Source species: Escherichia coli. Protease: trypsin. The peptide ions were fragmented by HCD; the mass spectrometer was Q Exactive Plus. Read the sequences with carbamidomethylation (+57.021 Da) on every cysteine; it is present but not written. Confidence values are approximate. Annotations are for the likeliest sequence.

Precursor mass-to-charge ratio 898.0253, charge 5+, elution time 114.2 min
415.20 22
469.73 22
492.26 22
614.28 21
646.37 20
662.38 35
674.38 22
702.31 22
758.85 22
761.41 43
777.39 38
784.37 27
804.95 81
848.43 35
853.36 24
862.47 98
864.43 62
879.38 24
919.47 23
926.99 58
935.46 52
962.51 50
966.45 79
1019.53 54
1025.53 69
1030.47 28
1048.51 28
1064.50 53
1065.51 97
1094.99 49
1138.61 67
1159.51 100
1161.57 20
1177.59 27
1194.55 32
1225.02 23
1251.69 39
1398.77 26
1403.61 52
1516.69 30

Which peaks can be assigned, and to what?
674.38	y7
761.41	y8 +S
862.47	y9 +T
1025.53	y10 +Y
1138.61	y11 +L
1251.69	y12 +I
1398.77	y13 +F
804.95	y15^2+ +PL
926.99	y17^2+ +ED
962.51	y18^2+ +A
1019.53	y19^2+ +N
415.20	b3 +DLW
853.36	b6 +WHD
966.45	b7 +L
1065.51	b8 +V
1194.55	b9 +E
1030.47	b17^2+
1094.99	b18^2+ +E
1159.51	b19^2+ +E
1225.02	b20^2+ +M

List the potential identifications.
1) DLWWHDLVEQASDQHQAEEMNAEDPLFILYTSGSTGKPK (prob. 99%)